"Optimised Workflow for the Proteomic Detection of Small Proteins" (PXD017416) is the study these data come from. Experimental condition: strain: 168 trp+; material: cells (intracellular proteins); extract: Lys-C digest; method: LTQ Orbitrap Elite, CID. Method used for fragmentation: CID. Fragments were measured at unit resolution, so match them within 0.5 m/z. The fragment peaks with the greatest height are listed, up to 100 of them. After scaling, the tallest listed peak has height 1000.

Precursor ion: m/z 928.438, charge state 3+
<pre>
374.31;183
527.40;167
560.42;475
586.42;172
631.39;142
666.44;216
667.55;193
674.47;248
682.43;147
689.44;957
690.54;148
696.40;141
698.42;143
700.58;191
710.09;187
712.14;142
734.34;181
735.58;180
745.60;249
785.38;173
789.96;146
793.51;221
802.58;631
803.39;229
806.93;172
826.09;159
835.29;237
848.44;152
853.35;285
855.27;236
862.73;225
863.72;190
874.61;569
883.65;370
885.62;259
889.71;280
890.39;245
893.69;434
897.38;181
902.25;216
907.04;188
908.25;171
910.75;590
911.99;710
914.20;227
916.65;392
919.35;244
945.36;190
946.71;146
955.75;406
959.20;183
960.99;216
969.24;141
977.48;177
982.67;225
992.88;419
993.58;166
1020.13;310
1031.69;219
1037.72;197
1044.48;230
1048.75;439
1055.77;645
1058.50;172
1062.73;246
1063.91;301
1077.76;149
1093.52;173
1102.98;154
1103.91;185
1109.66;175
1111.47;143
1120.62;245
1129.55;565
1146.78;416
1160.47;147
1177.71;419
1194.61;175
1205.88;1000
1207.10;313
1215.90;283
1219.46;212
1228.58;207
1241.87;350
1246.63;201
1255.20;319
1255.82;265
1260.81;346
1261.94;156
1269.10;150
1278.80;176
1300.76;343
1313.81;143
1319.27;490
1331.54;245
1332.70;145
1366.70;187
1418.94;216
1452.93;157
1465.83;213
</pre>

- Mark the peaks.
  y3: 374.31
y5: 560.42
y6: 689.44
y7: 802.58
y9: 1062.73
y10: 1177.71
y11: 1278.80
y16^2+: 883.65
y17^2+: 911.99
y18^2+: 955.75
y19^2+: 1020.13
y20^2+: 1055.77
b6: 527.40
b7: 674.47
b8: 745.60
b9: 874.61
b12: 1146.78
b13: 1260.81
b14^2+: 666.44
b15^2+: 710.09
b24^2+: 1205.88
b25^2+: 1255.20
b26^2+: 1319.27
b14-H2O: 1313.81
b20-H2O^2+: 982.67
y6 isotope: 690.54
y7 isotope: 803.39
b13 isotope: 1261.94

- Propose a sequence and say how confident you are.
  ALVSGVFAESGQNASSTDEMLEDAVQK (prob. 99%)

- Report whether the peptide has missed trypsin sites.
  Count: 0.